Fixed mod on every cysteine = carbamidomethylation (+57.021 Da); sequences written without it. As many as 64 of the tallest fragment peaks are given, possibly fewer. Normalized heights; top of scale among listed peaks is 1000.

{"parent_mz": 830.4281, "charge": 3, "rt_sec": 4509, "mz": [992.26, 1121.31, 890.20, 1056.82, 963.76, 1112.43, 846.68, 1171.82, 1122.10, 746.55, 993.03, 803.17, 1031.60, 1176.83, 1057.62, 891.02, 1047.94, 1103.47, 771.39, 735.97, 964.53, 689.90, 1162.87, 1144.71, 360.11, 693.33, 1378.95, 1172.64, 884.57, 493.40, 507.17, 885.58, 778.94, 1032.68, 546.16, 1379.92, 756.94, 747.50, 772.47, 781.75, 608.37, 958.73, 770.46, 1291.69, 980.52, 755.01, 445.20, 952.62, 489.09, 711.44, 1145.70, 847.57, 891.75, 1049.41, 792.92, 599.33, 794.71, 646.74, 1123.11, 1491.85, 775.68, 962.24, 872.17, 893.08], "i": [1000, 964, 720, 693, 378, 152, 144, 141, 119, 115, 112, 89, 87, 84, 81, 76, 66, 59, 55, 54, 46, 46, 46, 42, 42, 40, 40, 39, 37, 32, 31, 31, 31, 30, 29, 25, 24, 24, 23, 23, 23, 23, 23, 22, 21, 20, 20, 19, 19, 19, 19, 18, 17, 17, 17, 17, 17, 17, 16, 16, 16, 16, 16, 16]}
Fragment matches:
992.26	y17++
1121.31	y19++
890.20	y15++
1056.82	y18++
963.76	y16++
1112.43	y19-H2O++ or y19-NH3++
846.68	y14++
1171.82	y20++
746.55	y12++
803.17	y13++
1031.60	y8
771.39	y6
689.90	y11++
1144.71	y9
360.11	b3-H2O
693.33	b6-H2O
1378.95	y11
884.57	y7
493.40	y4
507.17	b4
1032.68	y8 iso1
546.16	b5-H2O
1379.92	y11 iso1
772.47	y6 iso1
608.37	y5
770.46	a7
1291.69	y10
980.52	b9-H2O
1145.70	y9 iso1
1491.85	y12
Proposed peptides:
#1 FTEEGFSSLISFIFIYDAFKK	near certain, 99%
Modified residues: none
Formula: C122H173N23O33
Calculated mass: 2488.2566 Da
Bond coverage: 17 of 20
Neutral mass: 2488.262 Da
Order taken from the database: A18-K21

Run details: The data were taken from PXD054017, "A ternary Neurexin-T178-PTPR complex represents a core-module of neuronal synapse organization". The study covers Mus musculus and Rattus norvegicus. Recorded for this sample: material: brain membrane fraction; treatment: affinity purification with anti-TAFA2; method: Orbitrap Elite, CID top10. Protease used: trypsin. Fragmentation technique: CID. Expect fragment mass errors of up to 0.5 m/z.